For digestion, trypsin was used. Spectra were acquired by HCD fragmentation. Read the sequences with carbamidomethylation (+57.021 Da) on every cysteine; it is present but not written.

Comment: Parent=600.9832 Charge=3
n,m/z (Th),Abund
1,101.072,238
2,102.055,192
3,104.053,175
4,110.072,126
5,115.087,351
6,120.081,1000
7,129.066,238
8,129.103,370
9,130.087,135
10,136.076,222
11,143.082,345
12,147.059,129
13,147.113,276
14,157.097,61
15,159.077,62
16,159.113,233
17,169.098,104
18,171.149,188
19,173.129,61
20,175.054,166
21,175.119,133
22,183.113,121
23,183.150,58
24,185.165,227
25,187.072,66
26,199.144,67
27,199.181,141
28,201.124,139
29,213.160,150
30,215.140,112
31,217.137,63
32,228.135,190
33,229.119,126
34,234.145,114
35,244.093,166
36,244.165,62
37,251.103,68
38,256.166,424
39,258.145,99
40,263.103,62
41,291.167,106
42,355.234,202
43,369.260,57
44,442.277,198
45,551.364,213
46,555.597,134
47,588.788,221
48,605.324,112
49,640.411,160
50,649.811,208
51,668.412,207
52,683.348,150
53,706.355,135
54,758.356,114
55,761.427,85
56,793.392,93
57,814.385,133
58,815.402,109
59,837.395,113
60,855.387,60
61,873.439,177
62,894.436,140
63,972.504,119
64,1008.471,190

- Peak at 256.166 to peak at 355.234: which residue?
  For a gap of 99.068, the match is valine (V), with residue mass 99.068.

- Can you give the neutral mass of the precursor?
  1799.928 Da = 3 × (m/z − 1.00728).

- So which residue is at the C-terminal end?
  Lysine (K).

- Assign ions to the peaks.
  147.113 -> y1; 234.145 -> y2; 793.392 -> y7; 894.436 -> y8; 1008.471 -> y9; 588.788 -> y11 2+; 143.082 -> b1; 256.166 -> b2; 355.234 -> b3; 129.103 -> y1-H2O; 130.087 -> y1-NH3; 115.087 -> a1

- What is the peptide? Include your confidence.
  1. (+43.01)-VIVVGNPANTNCLTASK, 99%

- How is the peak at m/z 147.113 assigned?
  m/z 147.113 = y1; the last residue (K), charge 1+.

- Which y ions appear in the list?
  y1, y2, y7, y8, y9 and y11.

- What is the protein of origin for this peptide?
  Malate dehydrogenase, cytoplasmic (MDH1, P40925), residues 126 to 142.

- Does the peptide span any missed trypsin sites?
  No missed cleavages.